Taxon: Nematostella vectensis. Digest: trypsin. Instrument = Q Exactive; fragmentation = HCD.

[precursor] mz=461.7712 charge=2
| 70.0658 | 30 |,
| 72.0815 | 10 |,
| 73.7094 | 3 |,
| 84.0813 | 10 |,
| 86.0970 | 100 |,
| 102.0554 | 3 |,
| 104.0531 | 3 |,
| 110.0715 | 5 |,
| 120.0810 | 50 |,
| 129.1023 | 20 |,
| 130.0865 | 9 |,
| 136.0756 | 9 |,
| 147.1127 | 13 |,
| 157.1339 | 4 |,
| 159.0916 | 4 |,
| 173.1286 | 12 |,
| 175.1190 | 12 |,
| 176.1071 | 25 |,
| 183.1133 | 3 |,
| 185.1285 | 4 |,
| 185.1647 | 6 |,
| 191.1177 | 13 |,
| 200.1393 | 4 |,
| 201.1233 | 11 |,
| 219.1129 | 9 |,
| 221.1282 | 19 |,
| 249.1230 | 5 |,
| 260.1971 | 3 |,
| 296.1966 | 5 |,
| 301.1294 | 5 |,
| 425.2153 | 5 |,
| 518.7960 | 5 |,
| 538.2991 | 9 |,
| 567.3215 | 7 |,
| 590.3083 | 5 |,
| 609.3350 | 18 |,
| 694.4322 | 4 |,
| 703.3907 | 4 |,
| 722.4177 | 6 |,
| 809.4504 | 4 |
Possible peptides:
- LSIAISYR [0.99]
Mods: none; Intensity explained: 43%; Bond coverage: 6 of 7; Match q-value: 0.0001; Species: Nematostella vectensis; Order not fixed by the main ion series: S6-Y7
Annotation: 86.0970: imm L/I, 609.3350: y5, 175.1190: y1, 173.1286: a2, 201.1233: b2, 538.2991: y4, 136.0756: imm Y, 722.4177: y6, 425.2153: y3, 296.1966: b3-H2O, 809.4504: y7, 185.1285: internal IA, 157.1339: internal IA-CO, 183.1133: b2-H2O